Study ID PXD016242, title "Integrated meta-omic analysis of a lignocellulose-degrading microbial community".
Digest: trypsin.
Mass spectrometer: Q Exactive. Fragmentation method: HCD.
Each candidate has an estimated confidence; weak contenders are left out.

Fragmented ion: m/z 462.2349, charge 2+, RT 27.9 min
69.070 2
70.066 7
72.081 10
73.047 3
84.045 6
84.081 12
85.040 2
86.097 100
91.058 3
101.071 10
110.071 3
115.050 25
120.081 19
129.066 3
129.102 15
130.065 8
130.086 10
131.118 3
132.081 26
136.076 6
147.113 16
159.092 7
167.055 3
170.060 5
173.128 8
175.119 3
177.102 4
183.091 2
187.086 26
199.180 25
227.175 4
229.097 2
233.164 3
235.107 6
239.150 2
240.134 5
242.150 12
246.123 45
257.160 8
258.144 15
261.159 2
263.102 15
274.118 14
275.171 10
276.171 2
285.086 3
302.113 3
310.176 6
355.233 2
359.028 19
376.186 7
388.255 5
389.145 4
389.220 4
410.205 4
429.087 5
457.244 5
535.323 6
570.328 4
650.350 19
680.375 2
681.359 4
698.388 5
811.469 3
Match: SWDFLQK
Conf.: very strong
Share of listed intensity explained: 60% | Bonds covered: 5 of 6 | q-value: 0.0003 | Protein: H+transporting two-sector ATPase C (AC39) subunit (Cthe_2265, A3DHN8) | Position in protein: 216-222 | Species: Acetivibrio thermocellus | Order taken from the database: S1-W2
What each peak is:
imm(Q-NH3)	84.045
imm(K-NH3)	84.081
imm(L/I)	86.097
imm(Q)	101.071
imm(F)	120.081
y1-H2O	129.102
y1-NH3	130.086
y1	147.113
imm(W)	159.092
internal FL-CO	233.164
internal DF-CO	235.107
internal LQ	242.150
a2	246.123
y2-H2O	257.160
y2-NH3	258.144
internal FL	261.159
internal DF	263.102
b2	274.118
y2	275.171
internal WD	302.113
internal DFL	376.186
y3	388.255
b3	389.145
internal FLQ	389.220
y6-NH3++	410.205
y4	535.323
y5	650.350